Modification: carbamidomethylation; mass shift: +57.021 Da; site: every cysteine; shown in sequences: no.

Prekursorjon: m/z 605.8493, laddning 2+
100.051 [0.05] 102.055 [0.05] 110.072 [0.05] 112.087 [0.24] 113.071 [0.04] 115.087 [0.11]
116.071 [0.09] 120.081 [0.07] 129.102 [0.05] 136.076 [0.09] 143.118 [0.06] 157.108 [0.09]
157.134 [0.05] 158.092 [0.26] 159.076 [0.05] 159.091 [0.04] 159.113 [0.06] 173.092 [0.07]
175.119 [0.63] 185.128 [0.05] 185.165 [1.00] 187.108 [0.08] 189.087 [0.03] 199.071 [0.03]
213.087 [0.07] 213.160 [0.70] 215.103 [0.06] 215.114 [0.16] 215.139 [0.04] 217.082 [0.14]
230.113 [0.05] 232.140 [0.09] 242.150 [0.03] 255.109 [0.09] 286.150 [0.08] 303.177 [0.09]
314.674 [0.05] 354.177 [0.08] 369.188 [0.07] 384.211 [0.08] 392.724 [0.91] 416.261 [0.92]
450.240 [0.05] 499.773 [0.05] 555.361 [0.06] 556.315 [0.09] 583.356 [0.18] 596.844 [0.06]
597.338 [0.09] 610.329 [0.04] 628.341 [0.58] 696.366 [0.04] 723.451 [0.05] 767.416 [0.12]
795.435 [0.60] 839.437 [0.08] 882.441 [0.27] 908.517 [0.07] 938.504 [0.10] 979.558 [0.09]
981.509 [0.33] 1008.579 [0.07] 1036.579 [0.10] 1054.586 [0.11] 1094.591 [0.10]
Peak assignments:
185.165 → a2+
416.261 → y4+
392.724 → y7++
213.160 → b2+
175.119 → y1+
795.435 → b7+
628.341 → y6+
981.509 → y9-NH3+
882.441 → y8-NH3+
158.092 → y1-NH3+
112.087 → imm(R-NH3)
583.356 → b5+
215.114 → y2-NH3+
767.416 → y7-NH3+
1036.579 → b10+
1094.591 → y10-NH3+
597.338 → precursor-NH3++
303.177 → y3+
979.558 → b9+
232.140 → y2+
556.315 → y10++
157.108 → y1-H2O+
187.108 → int(VD-CO)
286.150 → y3-NH3+
384.211 → y7-NH3++
213.087 → int(PD)
369.188 → int(DRP)
1008.579 → a10+
908.517 → b8+
596.844 → precursor-H2O++
215.103 → int(VD)
555.361 → a5+
157.134 → int(LA-CO)
185.128 → int(LA)
499.773 → y9++
314.674 → y6++
450.240 → y8++
610.329 → y6-H2O+
242.150 → int(LAG)
ID: VLVDRPDLAGR (99%)
Precursor error: +0.9 ppm; Backbone bonds with an ion: 9 of 10; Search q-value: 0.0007; Termini: one end was not made by the enzyme

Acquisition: Species: Synechococcus elongatus PCC 7942 = FACHB-805. Sample conditions: strain: PCC 7942; material: isolated thylakoid membranes; genotype: wild type; medium: BG11; treatment: growth light (40 µmol photons m-2 s-1); time: 14 days. Proteins were cut into peptides with trypsin. Instrument = Q Exactive.